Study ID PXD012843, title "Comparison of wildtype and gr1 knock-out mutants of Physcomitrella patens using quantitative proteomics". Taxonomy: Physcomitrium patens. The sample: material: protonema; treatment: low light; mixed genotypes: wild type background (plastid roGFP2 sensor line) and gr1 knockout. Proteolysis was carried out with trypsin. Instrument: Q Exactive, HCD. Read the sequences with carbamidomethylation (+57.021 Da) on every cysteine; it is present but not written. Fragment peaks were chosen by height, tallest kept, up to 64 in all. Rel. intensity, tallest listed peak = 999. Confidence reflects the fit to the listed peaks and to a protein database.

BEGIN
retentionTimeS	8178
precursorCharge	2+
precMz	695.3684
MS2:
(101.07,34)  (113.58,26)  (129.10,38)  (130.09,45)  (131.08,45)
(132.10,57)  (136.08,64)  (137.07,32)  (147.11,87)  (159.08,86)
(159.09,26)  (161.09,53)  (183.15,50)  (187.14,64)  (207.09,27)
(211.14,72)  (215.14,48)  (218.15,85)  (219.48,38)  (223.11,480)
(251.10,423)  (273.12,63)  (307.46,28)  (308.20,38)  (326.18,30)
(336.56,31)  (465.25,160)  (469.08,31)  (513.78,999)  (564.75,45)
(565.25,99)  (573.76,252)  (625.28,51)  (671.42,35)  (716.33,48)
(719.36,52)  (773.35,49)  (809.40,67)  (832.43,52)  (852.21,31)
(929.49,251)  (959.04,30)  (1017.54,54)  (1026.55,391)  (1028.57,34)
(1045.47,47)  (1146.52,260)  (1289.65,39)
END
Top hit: SYLPPLSDDAIAK - 0.99
PTMs: none
Elemental formula: C63H100N14O21
Precursor mass error: +2.5 ppm
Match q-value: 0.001
Observed mass: 1388.722 Da
Specificity: one end was not made by the enzyme
Residues the ladder does not order: S1-Y2, S7-I11
Fragment assignments:
513.78 → y10^2
223.11 → a2
251.10 → b2
1026.55 → y10
929.49 → y9
465.25 → y9^2
147.11 → y1
218.15 → y2
211.14 → int LP
136.08 → imm(Y)
832.43 → y8
719.36 → y7
625.28 → int PPLSDD
183.15 → int LP-CO
130.09 → y1-NH3
308.20 → int LPP
129.10 → y1-H2O